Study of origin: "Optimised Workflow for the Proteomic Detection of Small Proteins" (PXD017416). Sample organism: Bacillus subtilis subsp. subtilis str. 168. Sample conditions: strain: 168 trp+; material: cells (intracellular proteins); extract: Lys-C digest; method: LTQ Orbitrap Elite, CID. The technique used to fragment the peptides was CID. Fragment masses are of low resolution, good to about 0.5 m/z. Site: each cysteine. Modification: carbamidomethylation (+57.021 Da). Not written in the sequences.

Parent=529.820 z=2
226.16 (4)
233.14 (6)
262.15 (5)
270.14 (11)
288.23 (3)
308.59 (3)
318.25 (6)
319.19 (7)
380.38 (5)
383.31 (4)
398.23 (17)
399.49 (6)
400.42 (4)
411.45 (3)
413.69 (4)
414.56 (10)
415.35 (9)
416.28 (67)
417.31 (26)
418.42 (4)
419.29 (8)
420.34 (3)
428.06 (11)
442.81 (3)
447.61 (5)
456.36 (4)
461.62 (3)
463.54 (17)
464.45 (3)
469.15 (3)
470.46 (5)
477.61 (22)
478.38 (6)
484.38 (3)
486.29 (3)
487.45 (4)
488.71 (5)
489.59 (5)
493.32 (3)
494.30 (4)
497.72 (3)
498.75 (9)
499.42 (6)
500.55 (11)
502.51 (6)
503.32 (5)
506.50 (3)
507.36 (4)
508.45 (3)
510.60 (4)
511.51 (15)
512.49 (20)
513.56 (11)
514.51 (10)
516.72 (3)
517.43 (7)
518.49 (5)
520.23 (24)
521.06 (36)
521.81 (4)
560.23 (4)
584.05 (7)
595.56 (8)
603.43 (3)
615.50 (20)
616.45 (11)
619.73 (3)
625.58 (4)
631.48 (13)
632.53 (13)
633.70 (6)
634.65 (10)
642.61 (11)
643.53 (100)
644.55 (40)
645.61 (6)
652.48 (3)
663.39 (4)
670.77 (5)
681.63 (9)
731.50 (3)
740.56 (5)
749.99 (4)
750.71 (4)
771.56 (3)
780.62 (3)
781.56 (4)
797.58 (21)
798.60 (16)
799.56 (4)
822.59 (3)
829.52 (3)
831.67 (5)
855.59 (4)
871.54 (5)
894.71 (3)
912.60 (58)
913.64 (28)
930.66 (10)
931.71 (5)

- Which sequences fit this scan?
  - FIRILPGDK [99%]

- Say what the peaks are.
  643.53	b5
416.28	y4
912.60	b8
644.55	b5 M+1
521.06	precursor-H2O(2+)
913.64	b8 M+1
417.31	b3
797.58	b7
512.49	b4-H2O
615.50	a5
398.23	y4-H2O
798.60	y7
319.19	y3
262.15	y2
740.56	b6
781.56	y7-NH3
799.56	y7 M+1
418.42	b3 M+1

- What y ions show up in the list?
  y2, y3, y4 and y7.

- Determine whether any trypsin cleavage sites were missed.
  Cleavage did not occur after R3; the total is 1.

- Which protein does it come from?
  Translation initiation factor IF-1 (infA, P20458), residues 44 to 52.

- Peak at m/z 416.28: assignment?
  At m/z 416.28 the ion is y4, which denotes the last 4 residues (PGDK), charge 1+.